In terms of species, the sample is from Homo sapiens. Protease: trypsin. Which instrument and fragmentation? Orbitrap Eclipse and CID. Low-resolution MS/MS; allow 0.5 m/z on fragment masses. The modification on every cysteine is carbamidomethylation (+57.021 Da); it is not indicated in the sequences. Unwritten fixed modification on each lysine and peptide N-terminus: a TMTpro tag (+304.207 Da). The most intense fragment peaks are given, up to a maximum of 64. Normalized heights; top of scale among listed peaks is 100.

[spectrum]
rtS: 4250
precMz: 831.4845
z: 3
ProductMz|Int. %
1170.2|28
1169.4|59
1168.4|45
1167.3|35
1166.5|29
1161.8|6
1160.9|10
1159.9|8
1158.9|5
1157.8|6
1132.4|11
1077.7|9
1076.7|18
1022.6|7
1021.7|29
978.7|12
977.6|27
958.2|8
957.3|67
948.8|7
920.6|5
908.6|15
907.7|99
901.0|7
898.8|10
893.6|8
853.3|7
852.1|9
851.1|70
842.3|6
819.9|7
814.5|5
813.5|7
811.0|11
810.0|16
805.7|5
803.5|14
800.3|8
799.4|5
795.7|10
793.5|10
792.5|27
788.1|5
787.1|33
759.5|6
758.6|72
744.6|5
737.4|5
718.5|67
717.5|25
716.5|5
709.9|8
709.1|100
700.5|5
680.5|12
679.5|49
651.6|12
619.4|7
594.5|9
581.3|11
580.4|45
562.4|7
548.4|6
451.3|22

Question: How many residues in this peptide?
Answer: Its length is 13 residues.

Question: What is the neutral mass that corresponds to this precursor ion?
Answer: Multiplying (m/z − 1.00728) by 3 gives a neutral mass of 2491.432 Da.

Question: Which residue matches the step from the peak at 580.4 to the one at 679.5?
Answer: Gap 99.1: valine (V), residue mass 99.1.

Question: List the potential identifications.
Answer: KYTWNDVGQLVEK
ID confidence: 99%
Not ruled out: -

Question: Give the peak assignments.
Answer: 451.3 [y_1], 562.4 [y_2-H2O], 580.4 [y_2], 581.3 [y_2 iso1], 594.5 [b_4++], 651.6 [b_5++], 679.5 [y_3], 680.5 [y_3 iso1], 709.1 [b_6++], 758.6 [b_7++], 787.1 [b_8++], 792.5 [y_4], 793.5 [y_4 iso1], 851.1 [b_9++], 907.7 [b_10++], 920.6 [y_5], 957.3 [b_11++], 977.6 [y_6], 978.7 [y_6 iso1], 1021.7 [b_12++], 1076.7 [y_7], 1077.7 [y_7 iso1]

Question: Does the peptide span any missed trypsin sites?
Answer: Total missed: 1 (after K1).

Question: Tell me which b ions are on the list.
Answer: b4, b5, b6, b7, b8, b9, b10, b11 and b12.

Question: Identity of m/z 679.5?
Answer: The m/z 679.5 peak is y_3, meaning the last 3 residues (VEK), charge 1+.

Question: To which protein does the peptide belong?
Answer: Glycogen debranching enzyme (AGL, P35573), residues 191 to 203.